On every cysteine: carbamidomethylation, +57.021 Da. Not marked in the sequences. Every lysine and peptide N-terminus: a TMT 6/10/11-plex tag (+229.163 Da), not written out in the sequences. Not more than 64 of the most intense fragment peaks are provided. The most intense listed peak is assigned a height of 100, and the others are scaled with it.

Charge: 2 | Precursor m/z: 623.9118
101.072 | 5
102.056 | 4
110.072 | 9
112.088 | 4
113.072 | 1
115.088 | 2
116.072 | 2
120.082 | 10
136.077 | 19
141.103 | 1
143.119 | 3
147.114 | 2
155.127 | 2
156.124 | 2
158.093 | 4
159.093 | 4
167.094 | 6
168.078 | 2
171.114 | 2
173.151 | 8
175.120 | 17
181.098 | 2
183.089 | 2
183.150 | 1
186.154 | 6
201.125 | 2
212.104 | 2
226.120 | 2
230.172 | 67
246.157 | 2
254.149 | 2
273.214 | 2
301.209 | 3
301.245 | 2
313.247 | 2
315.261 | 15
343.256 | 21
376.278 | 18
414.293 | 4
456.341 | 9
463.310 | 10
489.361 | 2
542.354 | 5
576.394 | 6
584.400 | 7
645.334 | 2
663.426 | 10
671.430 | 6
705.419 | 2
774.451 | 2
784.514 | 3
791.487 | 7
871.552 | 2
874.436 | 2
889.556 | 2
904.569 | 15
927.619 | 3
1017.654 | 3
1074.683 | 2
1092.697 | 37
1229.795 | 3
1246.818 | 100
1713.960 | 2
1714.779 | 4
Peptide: ILQSLSK
ID confidence: 99%
Next best: none in contention
PTMs: only the fixed ones | Calculated mass: 1245.8062 Da | Backbone bonds with an ion: 6 of 6 | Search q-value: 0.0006 | From protein: Lon protease (lon, Q0KBK2) | Location: 409-415 | Protein's organism: Cupriavidus necator | Observed mass: 1245.809 Da | Order taken from the database: none
Matched peaks: 101.072 [imm(Q)]; 230.172 [whole tag]; 315.261 [a1]; 343.256 [b1]; 376.278 [y1]; 456.341 [b2]; 463.310 [y2]; 576.394 [y3]; 584.400 [b3]; 663.426 [y4]; 671.430 [b4]; 784.514 [b5]; 791.487 [y5]; 871.552 [b6]; 904.569 [y6]; 1246.818 [prec]

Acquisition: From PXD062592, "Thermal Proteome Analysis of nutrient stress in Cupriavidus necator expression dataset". The sample material stems from Cupriavidus necator H16. Digestion of the proteins employed trypsin. Source instrument: Q Exactive. Multiply charged fragments may be listed at their singly charged m/z, since the data were charge-deconvoluted.